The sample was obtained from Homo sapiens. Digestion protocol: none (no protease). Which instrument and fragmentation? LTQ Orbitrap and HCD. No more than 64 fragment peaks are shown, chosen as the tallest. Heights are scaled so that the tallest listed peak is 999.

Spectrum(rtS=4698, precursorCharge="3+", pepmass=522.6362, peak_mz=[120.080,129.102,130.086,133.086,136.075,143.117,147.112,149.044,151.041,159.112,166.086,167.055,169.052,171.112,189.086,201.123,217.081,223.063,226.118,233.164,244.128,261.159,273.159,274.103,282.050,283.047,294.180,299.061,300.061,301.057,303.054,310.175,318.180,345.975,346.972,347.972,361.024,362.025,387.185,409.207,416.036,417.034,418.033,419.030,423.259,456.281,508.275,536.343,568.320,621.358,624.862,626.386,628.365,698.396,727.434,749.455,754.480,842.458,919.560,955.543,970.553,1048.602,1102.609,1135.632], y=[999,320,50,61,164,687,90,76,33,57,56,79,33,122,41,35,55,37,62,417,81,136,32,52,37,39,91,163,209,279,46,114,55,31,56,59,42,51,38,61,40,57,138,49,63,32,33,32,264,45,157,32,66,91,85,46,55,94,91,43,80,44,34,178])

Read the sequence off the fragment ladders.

The precursor, m/z 522.6362 with charge state 3+, has neutral mass 1564.887 Da.

y ladder (C-terminus first), start = water + proton (19.018):
y1 166.086: +147.068 = F
y2 294.180: +128.094 = K
y3 409.207: +115.027 = D
y4 508.275: +99.068 = V
y5 621.358: +113.083 = L/I
y6 749.455: +128.097 = K
y8 919.560: +170.105 = a gap consistent with A + V, or G + L/I
y9 1048.602: +129.042 = E
y10 1135.632: +87.030 = S
MH+ minus the last y ion: 430.26 = an open gap

b ladder as read from the N-terminus, with a proton (1.007) as the base:
b2 171.112: +170.105 = a gap consistent with A + V, or G + L/I
b3 318.180: +147.068 = F

From b 318.180, y 1135.632 and the neutral mass: 113.09 = L/I

These singly charged ions give only part of the sequence: [gap 170.105]FLSE[gap 170.105]KLVDKF. Each L may be isoleucine.

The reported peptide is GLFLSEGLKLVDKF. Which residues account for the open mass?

Gap 170.105 -> GL (170.106)
Gap 170.105 -> GL (170.106)
Its calculated mass is 1564.886 Da, and the precursor gives 1564.887.

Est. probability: 99%
Labelled peaks:
- 120.08: immonium F
- 143.12: a2
- 233.16: internal-LF-CO
- 568.32: y10 2+
- 1135.63: y10
- 624.86: y11 2+
- 261.16: internal-LF
- 171.11: b2
- 698.40: y12 2+
- 919.56: y8
- 294.18: y2
- 244.13: internal-DK
- 423.26: y7-NH3 2+
- 409.21: y3
- 166.09: y1
- 318.18: b3
- 217.08: internal-SE
- 274.10: internal-SEG
- 749.46: y6
- 621.36: y5
- 1048.60: y9
- 189.09: internal-SE-CO
- 387.19: internal-LSEG
- 201.12: internal-LS
- 508.28: y4
- 456.28: internal-KLVD